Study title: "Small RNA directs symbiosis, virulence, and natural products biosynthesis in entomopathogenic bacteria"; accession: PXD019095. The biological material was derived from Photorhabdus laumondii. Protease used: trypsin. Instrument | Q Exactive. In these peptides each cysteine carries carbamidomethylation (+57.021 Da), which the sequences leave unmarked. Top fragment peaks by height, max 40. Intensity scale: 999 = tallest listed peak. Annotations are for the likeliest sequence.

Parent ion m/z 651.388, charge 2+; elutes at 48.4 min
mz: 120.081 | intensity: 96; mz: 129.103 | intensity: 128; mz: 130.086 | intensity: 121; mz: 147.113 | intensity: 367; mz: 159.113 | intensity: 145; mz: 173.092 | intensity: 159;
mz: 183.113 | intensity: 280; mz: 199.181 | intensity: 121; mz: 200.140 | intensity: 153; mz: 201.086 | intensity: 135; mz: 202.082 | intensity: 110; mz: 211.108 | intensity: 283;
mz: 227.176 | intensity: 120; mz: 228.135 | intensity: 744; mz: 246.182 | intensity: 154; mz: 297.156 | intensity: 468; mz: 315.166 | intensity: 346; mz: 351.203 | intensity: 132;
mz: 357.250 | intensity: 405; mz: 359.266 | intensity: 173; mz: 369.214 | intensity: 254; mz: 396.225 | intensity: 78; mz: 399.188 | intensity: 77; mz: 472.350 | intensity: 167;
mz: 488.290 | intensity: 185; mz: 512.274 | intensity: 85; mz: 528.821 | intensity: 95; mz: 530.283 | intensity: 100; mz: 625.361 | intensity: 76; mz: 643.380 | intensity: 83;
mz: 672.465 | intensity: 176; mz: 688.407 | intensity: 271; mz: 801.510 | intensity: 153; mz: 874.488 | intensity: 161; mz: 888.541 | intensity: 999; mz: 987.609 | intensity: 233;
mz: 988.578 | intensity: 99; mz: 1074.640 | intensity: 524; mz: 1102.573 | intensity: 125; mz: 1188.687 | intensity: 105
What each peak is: 147.113 y1 | 246.182 y2 | 359.266 y3 | 472.350 y4 | 672.465 y6 | 801.510 y7 | 888.541 y8 | 987.609 y9 | 1074.640 y10 | 1188.687 y11 | 228.135 b2 | 315.166 b3 | 129.103 y1-H2O | 130.086 y1-NH3 | 528.821 y10-H2O++ | 211.108 b2-NH3 | 297.156 b3-H2O | 396.225 b4-H2O | 200.140 a2 | 199.181 internal-IL-CO | 202.082 internal-NS | 227.176 internal-IL
Rank 1: LNSVSESILLVK
Reliability: 99%
Modified residues: none
Formula: C58H104N14O19
Monoisotopic mass: 1300.7602 Da
Bond coverage: 10 of 11
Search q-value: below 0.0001
Taxon: Photorhabdus laumondii
Stretches of unproven order: S7-I8